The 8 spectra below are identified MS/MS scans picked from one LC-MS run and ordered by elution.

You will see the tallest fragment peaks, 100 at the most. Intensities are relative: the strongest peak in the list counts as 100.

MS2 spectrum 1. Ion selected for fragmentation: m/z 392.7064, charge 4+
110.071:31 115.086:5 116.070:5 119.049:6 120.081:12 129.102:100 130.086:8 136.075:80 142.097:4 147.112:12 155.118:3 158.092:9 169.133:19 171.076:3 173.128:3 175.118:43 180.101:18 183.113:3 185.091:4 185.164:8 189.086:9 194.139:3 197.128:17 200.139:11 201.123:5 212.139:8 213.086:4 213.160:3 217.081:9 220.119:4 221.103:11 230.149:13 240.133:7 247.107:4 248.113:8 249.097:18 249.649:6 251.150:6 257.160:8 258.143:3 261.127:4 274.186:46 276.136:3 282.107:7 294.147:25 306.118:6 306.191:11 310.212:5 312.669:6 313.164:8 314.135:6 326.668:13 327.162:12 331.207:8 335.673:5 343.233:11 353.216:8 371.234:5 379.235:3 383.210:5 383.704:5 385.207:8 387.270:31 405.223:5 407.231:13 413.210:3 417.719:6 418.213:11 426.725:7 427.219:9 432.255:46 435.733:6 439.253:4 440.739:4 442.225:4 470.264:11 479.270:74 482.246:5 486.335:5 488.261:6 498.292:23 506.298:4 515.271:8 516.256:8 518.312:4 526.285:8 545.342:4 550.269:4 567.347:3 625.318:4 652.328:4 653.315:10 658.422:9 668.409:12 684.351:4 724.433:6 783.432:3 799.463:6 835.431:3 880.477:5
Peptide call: QHGPIHLSQYLM[+15.9949]K [0.99]
Chemical formula: C70H110N20O19S | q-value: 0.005
Assignments: y1-H2O+ = 129.102, Y immonium = 136.075, H immonium = 110.071, y2+ = 294.147, b2-NH3+ = 249.097, y3+ = 407.231, y2-CH4SO+ = 230.149, b6-H2O++ = 326.668, b6-NH3++ = 327.162, y1+ = 147.112, y3-CH4SO+ = 343.233, b6-NH3+ = 653.315, b8-NH3++ = 427.219, y1-NH3+ = 130.086, b5-NH3+ = 516.256, b2-H2O+ = 248.113, b5-H2O+ = 515.271, b8-H2O++ = 426.725, b8++ = 435.733, b3-NH3+ = 306.118, b6++ = 335.673, int. HGPI = 405.223, b7-NH3++ = 383.704, b7-H2O++ = 383.210, b6-H2O+ = 652.328, y4-CH4SO+ = 506.298, y2-H2O+ = 276.136, b5-H2O++ = 258.143, b7+ = 783.432

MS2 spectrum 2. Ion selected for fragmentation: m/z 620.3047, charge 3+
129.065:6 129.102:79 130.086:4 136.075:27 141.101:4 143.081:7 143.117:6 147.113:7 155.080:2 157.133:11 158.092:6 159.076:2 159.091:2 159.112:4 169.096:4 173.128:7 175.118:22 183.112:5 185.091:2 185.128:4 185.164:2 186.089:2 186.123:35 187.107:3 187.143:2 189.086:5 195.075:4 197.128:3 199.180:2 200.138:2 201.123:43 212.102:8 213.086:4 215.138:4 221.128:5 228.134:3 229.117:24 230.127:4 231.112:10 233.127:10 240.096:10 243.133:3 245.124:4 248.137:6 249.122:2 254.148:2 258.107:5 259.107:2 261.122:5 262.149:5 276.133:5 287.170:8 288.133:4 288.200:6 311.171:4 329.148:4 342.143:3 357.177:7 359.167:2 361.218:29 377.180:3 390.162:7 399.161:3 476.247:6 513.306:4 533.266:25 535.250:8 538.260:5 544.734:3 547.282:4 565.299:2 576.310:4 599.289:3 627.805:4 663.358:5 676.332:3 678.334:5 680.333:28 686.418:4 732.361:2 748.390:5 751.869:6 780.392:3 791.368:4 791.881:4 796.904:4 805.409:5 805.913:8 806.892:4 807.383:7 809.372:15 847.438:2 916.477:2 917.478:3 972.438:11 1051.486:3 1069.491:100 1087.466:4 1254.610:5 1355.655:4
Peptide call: VEQFTGKPYEFGDVSR [0.99]
Chemical formula: C84H123N21O27 | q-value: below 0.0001
Assignments: y9+ = 1069.491, a2+ = 201.123, int. GK = 186.123, y3+ = 361.218, y6+ = 680.333, Y immonium = 136.075, y5+ = 533.266, b2+ = 229.117, y1+ = 175.118, y7+ = 809.372, y8+ = 972.438, int. FT-H2O = 231.112, int. PY-CO = 233.127, int. EQ-H2O = 240.096, int. TGK = 287.170, y9++ = 535.250, b3+ = 357.177, int. PYE = 390.162, y14-NH3++ = 807.383, y4+ = 476.247, int. QF-CO = 248.137, y13++ = 751.869, y1-NH3+ = 158.092, int. PY = 261.122, int. FT-CO = 221.128, y11+ = 1254.610, y12++ = 678.334, y2+ = 262.149, int. EQ = 258.107, int. QF = 276.133, y2-NH3+ = 245.124, y12+ = 1355.655, int. VS-H2O = 169.096, int. VS-CO = 159.112, y14-H2O++ = 806.892, y11++ = 627.805, y7-H2O+ = 791.368, y9-H2O+ = 1051.486, int. QFT = 377.180, int. VS = 187.107, y10++ = 599.289, int. TG = 159.076, int. FT = 249.122

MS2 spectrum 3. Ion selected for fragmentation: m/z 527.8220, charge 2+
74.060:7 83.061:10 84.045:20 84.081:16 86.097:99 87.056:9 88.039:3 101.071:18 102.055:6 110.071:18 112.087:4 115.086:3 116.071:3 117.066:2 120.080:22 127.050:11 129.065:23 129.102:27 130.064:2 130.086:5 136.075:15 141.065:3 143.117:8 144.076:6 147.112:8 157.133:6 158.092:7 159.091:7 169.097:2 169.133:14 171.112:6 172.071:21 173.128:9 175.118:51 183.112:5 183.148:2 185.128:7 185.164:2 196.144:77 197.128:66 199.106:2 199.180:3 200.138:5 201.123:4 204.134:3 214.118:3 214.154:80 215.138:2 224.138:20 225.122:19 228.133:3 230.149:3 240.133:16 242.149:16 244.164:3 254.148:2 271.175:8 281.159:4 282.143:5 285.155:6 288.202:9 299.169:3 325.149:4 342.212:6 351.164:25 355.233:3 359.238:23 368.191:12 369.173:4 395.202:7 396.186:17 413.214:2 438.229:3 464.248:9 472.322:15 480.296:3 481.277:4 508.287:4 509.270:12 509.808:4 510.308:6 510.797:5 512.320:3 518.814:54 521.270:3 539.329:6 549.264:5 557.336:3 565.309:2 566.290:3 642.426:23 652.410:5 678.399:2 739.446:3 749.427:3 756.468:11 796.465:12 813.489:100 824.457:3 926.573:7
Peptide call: QIGNIGLAIR [0.99]
Chemical formula: C46H83N15O13 | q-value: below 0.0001
Assignments: y8+ = 813.489, L/I immonium = 86.097, a2+ = 214.154, p-H2O++ = 518.814, y1+ = 175.118, y6+ = 642.426, y3+ = 359.238, int. GN = 172.071, Q-NH3 immonium = 84.045, b2-H2O+ = 224.138, b2-NH3+ = 225.122, a1+ = 101.071, b4-NH3+ = 396.186, b2+ = 242.149, y4+ = 472.322, b5-NH3+ = 509.270, y8-NH3+ = 796.465, y7+ = 756.468, N immonium = 87.056, y2+ = 288.202, a3+ = 271.175, int. IG-CO = 143.117, b4-H2O+ = 395.202, y9+ = 926.573, y1-NH3+ = 158.092, int. LA = 185.128, int. LA-CO = 157.133, int. GN-CO = 144.076, y3-NH3+ = 342.212, int. IGN = 285.155, int. IG = 171.112, int. NI-CO = 200.138, b3-NH3+ = 282.143, b5-H2O+ = 508.287, b3-H2O+ = 281.159, R-NH3 immonium = 112.087, b8-H2O+ = 749.427, int. IGLA = 355.233, b3+ = 299.169, b6-NH3+ = 566.290, y5-NH3+ = 512.320, y7-NH3+ = 739.446, int. NI = 228.133, b6-H2O+ = 565.309, b4+ = 413.214

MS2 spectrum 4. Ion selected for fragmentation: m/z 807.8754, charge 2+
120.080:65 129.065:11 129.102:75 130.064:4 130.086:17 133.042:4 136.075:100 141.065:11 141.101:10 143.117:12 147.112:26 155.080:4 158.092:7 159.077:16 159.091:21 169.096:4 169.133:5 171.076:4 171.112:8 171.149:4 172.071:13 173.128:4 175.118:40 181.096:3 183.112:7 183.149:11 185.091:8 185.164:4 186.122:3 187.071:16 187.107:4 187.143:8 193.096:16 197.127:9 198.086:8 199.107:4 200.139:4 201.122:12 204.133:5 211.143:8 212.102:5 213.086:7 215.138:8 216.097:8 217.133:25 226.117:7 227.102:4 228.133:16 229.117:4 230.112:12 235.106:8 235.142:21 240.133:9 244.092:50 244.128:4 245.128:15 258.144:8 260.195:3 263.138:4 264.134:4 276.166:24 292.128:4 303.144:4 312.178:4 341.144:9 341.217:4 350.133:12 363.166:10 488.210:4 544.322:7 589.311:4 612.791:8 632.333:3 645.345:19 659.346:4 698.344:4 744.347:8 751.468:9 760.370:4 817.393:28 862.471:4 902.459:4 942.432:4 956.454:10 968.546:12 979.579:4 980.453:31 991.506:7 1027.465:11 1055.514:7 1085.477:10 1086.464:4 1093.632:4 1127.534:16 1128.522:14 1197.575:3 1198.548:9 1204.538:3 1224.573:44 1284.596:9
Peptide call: AGDFPFYGDYAVHR [0.90]
Chemical formula: C76H99N19O21 | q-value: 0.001
Assignments: Y immonium = 136.075, F immonium = 120.080, b3+ = 244.092, y10+ = 1224.573, y1+ = 175.118, y8+ = 980.453, y7+ = 817.393, y5+ = 645.345, int. DYA = 350.133, b2+ = 129.065, y10++ = 612.791, a3+ = 216.097, y1-NH3+ = 158.092, y2+ = 312.178, y6+ = 760.370, b5+ = 488.210

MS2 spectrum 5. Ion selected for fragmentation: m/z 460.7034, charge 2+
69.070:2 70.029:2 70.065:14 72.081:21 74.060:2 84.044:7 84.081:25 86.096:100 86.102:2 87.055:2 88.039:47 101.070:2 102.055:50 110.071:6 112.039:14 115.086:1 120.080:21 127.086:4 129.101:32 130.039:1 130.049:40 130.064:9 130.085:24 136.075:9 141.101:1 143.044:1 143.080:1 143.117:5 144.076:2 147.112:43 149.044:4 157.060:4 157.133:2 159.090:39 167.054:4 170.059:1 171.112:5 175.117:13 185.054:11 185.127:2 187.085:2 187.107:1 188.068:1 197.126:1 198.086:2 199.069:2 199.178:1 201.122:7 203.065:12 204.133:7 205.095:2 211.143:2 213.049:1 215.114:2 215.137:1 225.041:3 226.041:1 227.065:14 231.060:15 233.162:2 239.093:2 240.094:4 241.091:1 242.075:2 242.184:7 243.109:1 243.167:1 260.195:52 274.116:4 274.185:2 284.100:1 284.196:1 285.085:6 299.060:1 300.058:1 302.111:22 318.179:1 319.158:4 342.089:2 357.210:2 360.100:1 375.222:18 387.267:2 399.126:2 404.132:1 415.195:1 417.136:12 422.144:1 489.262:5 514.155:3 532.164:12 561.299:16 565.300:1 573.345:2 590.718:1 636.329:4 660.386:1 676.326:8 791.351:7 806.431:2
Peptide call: [+42.0106]-SDDWDLK [0.99]
Chemical formula: C40H57N9O16 | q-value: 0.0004
Assignments: L/I immonium = 86.096, y2+ = 260.195, a1+ = 102.055, D immonium = 88.039, y1+ = 147.112, b1+ = 130.049, W immonium = 159.090, y1-H2O+ = 129.101, K-NH3 immonium = 84.081, y1-NH3+ = 130.085, int. DW = 302.111, y3+ = 375.222, y4+ = 561.299, int. DD = 231.060, b2-H2O+ = 227.065, int. DDW = 417.136, int. DDWD = 532.164, int. DD-CO = 203.065, y5+ = 676.326, y2-H2O+ = 242.184, y6+ = 791.351, int. DW-CO = 274.116, b3-H2O+ = 342.089, y3-H2O+ = 357.210, int. WDL = 415.195, y2-NH3+ = 243.167, b3+ = 360.100

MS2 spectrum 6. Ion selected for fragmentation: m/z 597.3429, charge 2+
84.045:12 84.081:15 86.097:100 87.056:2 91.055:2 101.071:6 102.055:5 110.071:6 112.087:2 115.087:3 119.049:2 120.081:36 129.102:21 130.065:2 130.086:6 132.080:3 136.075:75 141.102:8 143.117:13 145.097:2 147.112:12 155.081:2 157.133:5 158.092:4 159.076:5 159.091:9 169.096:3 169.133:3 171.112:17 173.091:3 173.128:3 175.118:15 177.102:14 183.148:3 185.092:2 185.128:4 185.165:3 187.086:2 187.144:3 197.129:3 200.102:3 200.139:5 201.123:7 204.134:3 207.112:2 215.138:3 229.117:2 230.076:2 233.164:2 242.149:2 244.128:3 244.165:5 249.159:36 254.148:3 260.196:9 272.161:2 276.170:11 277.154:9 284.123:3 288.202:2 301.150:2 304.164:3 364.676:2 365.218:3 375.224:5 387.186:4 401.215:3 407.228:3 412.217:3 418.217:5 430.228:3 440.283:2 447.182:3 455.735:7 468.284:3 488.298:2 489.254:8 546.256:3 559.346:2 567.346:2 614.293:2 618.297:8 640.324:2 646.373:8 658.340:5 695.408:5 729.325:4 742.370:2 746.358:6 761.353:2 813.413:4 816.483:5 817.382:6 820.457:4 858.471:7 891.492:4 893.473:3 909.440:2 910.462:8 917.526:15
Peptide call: YLTGLSAIDIK [0.99]
Chemical formula: C55H92N12O17 | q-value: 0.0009
Assignments: L/I immonium = 86.097, Y immonium = 136.075, a2+ = 249.159, y1-H2O+ = 129.102, K-NH3 immonium = 84.081, y9+ = 917.526, y1+ = 147.112, y2+ = 260.196, b2+ = 277.154, y6+ = 646.373, y1-NH3+ = 130.086, y3+ = 375.224, y8+ = 816.483, int. SAID = 387.186, int. LTG-H2O = 254.148, y5+ = 559.346, int. LTG = 272.161

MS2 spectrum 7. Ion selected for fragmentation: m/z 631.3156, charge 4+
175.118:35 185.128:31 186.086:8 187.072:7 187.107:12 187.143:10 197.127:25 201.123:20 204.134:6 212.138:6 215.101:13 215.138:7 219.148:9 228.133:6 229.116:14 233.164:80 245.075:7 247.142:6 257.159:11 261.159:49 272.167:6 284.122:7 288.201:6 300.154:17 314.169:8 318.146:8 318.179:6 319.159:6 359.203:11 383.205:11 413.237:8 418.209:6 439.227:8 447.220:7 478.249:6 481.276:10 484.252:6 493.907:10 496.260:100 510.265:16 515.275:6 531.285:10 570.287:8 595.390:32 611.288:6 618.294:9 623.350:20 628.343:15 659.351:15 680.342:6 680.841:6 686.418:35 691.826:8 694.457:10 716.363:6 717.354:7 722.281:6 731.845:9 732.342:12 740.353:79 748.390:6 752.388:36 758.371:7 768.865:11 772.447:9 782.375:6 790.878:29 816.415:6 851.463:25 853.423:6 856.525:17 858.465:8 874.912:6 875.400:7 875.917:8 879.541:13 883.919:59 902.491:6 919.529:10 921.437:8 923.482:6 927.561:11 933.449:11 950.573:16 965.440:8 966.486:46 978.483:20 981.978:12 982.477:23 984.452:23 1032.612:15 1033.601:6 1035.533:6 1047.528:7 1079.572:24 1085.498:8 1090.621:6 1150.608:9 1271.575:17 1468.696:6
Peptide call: LFIGEPVWTPFNRPQEDHPSR [0.90]
Chemical formula: C116H168N32O32 | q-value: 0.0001
Assignments: y4+ = 496.260, a2+ = 233.164, y12++ = 740.353, y14++ = 883.919, b2+ = 261.159, y1+ = 175.118, y13++ = 790.878, y16++ M+1 = 982.477, int. IGE = 300.154, y12-NH3++ M+1 = 732.342, y16++ = 981.978, y15++ = 933.449, int. PVW = 383.205, y3+ = 359.203, y12+++ = 493.907, y10++ = 618.294, y12-NH3++ = 731.845, y8+ = 965.440, y11++ = 691.826, y14-NH3++ = 875.400, int. FIGE = 447.220, int. GEP = 284.122, int. PVWT = 484.252, int. FIG = 318.179, y5+ = 611.288, y14-H2O++ = 874.912, y4-H2O+ = 478.249

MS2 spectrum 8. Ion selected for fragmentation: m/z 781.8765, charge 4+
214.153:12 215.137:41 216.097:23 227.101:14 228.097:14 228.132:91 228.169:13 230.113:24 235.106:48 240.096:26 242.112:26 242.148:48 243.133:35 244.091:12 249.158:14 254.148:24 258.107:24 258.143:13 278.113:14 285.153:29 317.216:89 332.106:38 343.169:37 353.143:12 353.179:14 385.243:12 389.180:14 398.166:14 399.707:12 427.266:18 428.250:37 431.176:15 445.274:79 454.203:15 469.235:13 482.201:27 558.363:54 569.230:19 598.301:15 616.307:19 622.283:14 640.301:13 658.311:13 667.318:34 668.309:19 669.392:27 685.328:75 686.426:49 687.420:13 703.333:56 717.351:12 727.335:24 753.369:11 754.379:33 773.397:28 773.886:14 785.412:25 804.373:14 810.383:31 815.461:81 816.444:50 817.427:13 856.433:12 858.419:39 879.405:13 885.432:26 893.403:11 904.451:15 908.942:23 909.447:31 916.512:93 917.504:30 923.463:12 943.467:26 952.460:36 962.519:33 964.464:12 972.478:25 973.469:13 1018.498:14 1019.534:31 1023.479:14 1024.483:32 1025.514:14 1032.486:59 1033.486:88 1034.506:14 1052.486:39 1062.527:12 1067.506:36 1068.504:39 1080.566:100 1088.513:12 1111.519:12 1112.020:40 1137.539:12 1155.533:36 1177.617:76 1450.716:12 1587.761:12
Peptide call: VQGPSFSISSAC[+57.0215]STGAHC[+57.0215]IGTGFEQIQLGK [0.99]
Chemical formula: C133H210N38O45S2 | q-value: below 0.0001
Assignments: b2+ = 228.132, y3+ = 317.216, y7+ = 815.461, y4+ = 445.274, y11+ = 1177.617, b7-H2O+ = 685.328, y19++ = 1032.486, b7+ = 703.333, y5+ = 558.363, y6+ = 686.426, int. QI = 242.148, int. SF = 235.106, y16++ = 858.419, y4-NH3+ = 428.250, b23++ = 1155.533, y18++ = 952.460, y8+ = 962.519, y17++ M+1 = 909.447, y9+ = 1019.534, b3+ = 285.153, y6-NH3+ = 669.392, int. GPS = 242.112, y18-H2O++ = 943.467, b9-H2O+ = 885.432, int. EQ-H2O = 240.096, b10-H2O+ = 972.478, int. EQ = 258.107, int. TGA = 230.113, int. GTG = 216.097, y17++ = 908.942, b6+ = 616.307, y4-H2O+ = 427.266, b6-H2O+ = 598.301, y19-H2O++ = 1023.479, int. GPSF = 389.180, b10-NH3+ = 973.469, b5+ = 469.235, y13-NH3++ = 717.351, y14+ = 1587.761, int. QI-CO = 214.153, y13+ = 1450.716, y21++ = 1111.519

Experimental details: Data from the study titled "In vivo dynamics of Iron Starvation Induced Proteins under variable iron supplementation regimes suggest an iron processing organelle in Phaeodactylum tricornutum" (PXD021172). The sample material stems from Phaeodactylum tricornutum. The sample: material: cells. The enzyme used for digestion was trypsin. Acquisition instrument: Q Exactive Plus.